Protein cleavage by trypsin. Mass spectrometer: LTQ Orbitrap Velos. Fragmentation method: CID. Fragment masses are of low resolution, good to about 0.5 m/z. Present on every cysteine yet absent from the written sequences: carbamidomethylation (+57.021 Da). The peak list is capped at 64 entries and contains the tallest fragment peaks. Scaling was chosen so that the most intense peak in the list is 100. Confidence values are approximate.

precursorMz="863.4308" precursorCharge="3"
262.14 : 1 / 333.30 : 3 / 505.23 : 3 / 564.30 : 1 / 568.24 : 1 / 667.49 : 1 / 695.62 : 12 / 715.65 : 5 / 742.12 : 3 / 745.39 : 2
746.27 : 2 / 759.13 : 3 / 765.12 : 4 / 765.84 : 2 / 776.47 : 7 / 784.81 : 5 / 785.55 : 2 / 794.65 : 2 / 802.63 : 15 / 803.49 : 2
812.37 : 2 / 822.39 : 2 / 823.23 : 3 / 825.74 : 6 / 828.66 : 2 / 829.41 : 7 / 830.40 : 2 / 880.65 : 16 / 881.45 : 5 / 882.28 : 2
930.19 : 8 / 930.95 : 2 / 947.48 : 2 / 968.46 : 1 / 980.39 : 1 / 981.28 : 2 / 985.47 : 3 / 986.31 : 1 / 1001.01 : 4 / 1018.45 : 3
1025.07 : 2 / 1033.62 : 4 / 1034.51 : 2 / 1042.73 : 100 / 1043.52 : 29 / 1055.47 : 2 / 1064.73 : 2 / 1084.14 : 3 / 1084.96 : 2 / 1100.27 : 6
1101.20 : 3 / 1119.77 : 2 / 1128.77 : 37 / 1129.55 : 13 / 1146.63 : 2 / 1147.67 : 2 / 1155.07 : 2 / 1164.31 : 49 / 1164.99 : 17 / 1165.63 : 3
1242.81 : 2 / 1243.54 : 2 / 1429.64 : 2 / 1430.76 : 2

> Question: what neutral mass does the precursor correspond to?
2587.271 Da, found by subtracting 1.00728 from the m/z and multiplying the difference by 3.

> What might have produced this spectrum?
1. NFAGDPQVGVSSPSVQHTLYLSER - 99%

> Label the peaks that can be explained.
1018.45 (y8), 1429.64 (y12), 715.65 (y12(2+)), 759.13 (y13(2+)), 802.63 (y14(2+)), 880.65 (y16(2+)), 930.19 (y17(2+)), 1042.73 (y19(2+)), 695.62 (y19(3+)), 1128.77 (y21(2+)), 1164.31 (y22(2+)), 333.30 (b3), 505.23 (b5), 829.41 (b8), 985.47 (b10), 1033.62 (y19-18(2+)), 812.37 (b8-17), 830.40 (b8 M+1), 986.31 (b10 M+1), 1430.76 (y12 M+1)

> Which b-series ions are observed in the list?
b3, b5, b8 and b10.

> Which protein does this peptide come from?
Uricase (Uro, P16163), residues 265 to 288 (other genes whose proteins hold it: 1).

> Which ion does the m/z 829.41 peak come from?
It is b8 at m/z 829.41: the first 8 residues (NFAGDPQV), charge 1+.